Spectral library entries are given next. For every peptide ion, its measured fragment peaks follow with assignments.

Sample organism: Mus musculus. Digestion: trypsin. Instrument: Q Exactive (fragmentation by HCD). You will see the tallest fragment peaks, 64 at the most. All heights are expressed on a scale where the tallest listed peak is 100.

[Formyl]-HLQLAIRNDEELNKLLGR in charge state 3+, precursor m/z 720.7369
166.061, 99 <b1>
175.119, 10 <y1>
223.155, 9
226.118, 3
232.140, 8 <y2>
242.150, 5 <int LQ>
251.150, 29 <a2>
261.134, 12 <b2-H2O>
279.145, 46 <b2>
296.172, 13
345.224, 12 <y3>
361.198, 5
379.209, 10 <a3>
389.193, 11 <b3-H2O>
407.204, 42 <b3>
458.309, 21 <y4>
492.293, 4 <a4>
520.288, 16 <b4>
536.294, 9 <b9-H2O++>
545.293, 5 <b9++>
570.300, 4
586.404, 13 <y5>
591.325, 10 <b5>
609.816, 4 <b10++>
665.329, 5 <b11-H2O++>
665.830, 5 <b11-H2O++ 13C>
674.336, 11 <b11++>
683.395, 6
700.451, 21 <y6>
705.403, 3
705.730, 6
709.057, 14
711.404, 22
714.731, 70 <precursor-H2O+++>
728.896, 13 <y12++>
785.439, 18 <y13++>
811.444, 7
812.443, 12 <y14-NH3++>
813.542, 14
814.535, 7
820.957, 59 <y14++>
868.988, 11 <y15-NH3++>
877.500, 71 <y15++>
924.015, 3
924.514, 9
932.523, 12 <y16-H2O++>
933.018, 42 <y16-NH3++>
941.529, 100 <y16++>
943.576, 6
947.016, 4
980.556, 4
981.052, 6
989.561, 6 <y17-NH3++>
998.071, 41 <y17++>
1003.065, 8
1053.603, 4 <y9-H2O>
1054.586, 4 <y9-NH3>
1069.528, 4
1071.616, 18 <y9>
1089.582, 6 <b9>
1186.643, 4 <y10>
1218.623, 3 <b10>
1300.690, 6 <y11>
1347.664, 5 <b11>
Probability: 85%